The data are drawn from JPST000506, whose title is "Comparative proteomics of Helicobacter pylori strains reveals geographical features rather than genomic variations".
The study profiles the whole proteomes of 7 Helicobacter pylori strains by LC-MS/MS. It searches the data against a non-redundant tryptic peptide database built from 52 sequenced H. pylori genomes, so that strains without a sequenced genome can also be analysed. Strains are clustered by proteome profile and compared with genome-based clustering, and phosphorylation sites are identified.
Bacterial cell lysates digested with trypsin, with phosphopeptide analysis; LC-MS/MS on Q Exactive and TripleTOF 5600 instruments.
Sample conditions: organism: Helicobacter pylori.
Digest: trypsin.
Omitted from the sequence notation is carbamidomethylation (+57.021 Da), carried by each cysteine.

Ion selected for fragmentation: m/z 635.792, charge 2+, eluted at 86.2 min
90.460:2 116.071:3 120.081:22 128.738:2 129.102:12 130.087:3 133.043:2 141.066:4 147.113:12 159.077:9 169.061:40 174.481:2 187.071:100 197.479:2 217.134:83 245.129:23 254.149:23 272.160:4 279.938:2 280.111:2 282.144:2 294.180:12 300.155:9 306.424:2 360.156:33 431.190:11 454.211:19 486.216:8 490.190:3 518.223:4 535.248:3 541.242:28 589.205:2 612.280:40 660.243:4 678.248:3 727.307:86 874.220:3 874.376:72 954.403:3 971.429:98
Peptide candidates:
1. EGIPFDASCFK [99%]
Theoretical neutral mass: 1269.5700 Da
Species: Helicobacter pylori
Stretches of unproven order: E1-G2
Annotation: y1 = 147.113; y2 = 294.180; y3 = 454.211; y4 = 541.242; y5 = 612.280; y6 = 727.307; y7 = 874.376; y8 = 971.429; y8(2+) = 486.216; b2 = 187.071; b3 = 300.155; y1-18 = 129.102; y1-17 = 130.087; y8-17 = 954.403; b2-18 = 169.061; b3-18 = 282.144; a2 = 159.077; a3 = 272.160; PF-28 internal = 217.134; PF internal = 245.129; PFD internal = 360.156; PFDA internal = 431.190; PFDAS internal = 518.223; Imm-F = 120.081; Imm-C(cam) = 133.043